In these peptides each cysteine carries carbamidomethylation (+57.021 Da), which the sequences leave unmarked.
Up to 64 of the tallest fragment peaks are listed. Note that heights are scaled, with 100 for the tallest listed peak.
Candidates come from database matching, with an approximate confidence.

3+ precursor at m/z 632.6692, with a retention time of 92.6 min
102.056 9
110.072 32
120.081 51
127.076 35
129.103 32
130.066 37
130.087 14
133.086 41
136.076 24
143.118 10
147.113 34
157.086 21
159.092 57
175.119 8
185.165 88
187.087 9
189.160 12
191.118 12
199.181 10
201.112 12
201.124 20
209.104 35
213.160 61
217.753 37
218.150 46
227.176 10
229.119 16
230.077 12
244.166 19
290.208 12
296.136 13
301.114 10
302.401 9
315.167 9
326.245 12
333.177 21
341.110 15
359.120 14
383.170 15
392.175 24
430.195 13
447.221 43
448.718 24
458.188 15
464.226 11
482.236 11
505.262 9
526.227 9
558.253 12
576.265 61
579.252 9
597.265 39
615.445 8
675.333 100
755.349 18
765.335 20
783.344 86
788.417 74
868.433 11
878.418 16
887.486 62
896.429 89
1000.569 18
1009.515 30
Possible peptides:
#1 AHSSVDWLIVIVENDAK - firm
Modified residues: none
Backbone bonds with an ion: 15 of 16
Protein match: Trafficking protein particle complex subunit 10 (TRAPPC10, P48553)
Residues: 117-133
Species: Homo sapiens
Observed mass: 1894.986 Da
What each peak is: 102.056 is immonium E, 110.072 is immonium H, 129.103 is y1-H2O, 130.087 is y1-NH3, 147.113 is y1, 159.092 is immonium W, 185.165 is int IV-CO, 199.181 is int LI-CO, 201.124 is y2-NH3, 209.104 is b2, 213.160 is int IV, 218.150 is y2, 227.176 is int LI, 229.119 is int VE, 230.077 is int ND, 296.136 is b3, 301.114 is int NDA, 315.167 is y3-H2O, 326.245 is int LIV, 333.177 is y3, 341.110 is int END-H2O, 359.120 is int END, 383.170 is b4, 392.175 is b7++, 430.195 is y4-NH3, 447.221 is y4, 448.718 is b8++, 458.188 is int VEND, 464.226 is b5-H2O, 482.236 is b5, 505.262 is b9++, 558.253 is y5-H2O, 576.265 is y5, 579.252 is b6-H2O, 597.265 is b6, 675.333 is y6, 755.349 is a7, 765.335 is b7-H2O, 783.344 is b7, 788.417 is y7, 868.433 is a8, 878.418 is b8-H2O, 887.486 is y8, 896.429 is b8, 1000.569 is y9, 1009.515 is b9

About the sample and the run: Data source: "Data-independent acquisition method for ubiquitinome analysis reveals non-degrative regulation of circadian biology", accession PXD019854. In terms of species, the sample is from Homo sapiens. The protein sample was treated with trypsin for digestion. Instrument: Q Exactive; fragmentation: HCD.